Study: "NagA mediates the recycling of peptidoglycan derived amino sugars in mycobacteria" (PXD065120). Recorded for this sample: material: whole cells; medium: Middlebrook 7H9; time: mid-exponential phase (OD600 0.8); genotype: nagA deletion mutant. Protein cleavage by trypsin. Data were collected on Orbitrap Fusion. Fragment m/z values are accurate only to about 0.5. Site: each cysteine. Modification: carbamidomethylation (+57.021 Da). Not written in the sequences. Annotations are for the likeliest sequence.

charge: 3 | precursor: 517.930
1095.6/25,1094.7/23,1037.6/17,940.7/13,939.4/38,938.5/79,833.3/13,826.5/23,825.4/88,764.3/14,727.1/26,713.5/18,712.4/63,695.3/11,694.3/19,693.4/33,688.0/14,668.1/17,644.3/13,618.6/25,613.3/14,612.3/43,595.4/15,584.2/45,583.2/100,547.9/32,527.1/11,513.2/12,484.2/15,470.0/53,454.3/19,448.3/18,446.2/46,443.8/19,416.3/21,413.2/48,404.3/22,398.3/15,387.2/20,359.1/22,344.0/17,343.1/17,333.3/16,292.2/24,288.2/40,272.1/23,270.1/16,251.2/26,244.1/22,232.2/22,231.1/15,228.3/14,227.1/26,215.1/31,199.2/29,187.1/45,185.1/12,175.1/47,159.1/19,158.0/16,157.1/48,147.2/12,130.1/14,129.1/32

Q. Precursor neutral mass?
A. 1550.768 Da, found by subtracting 1.00728 from the m/z and multiplying the difference by 3.

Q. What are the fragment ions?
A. 175.1 -> y1, 446.2 -> y4, 292.2 -> y5 2+, 712.4 -> y6, 825.4 -> y7, 413.2 -> y7 2+, 938.5 -> y8, 470.0 -> y8 2+, 1037.6 -> y9, 1094.7 -> y10, 547.9 -> y10 2+, 727.1 -> y14 2+, 157.1 -> b2, 272.1 -> b3, 387.2 -> b4, 129.1 -> a2, 244.1 -> a3, 359.1 -> a4, 583.2 -> y5 or y11 2+, 713.5 -> y6 M+1, 826.5 -> y7 M+1, 939.4 -> y8 M+1

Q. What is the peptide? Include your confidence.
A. VGDDAGVLLEHGVDR, probability 0.99

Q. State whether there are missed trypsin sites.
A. No missed cleavages.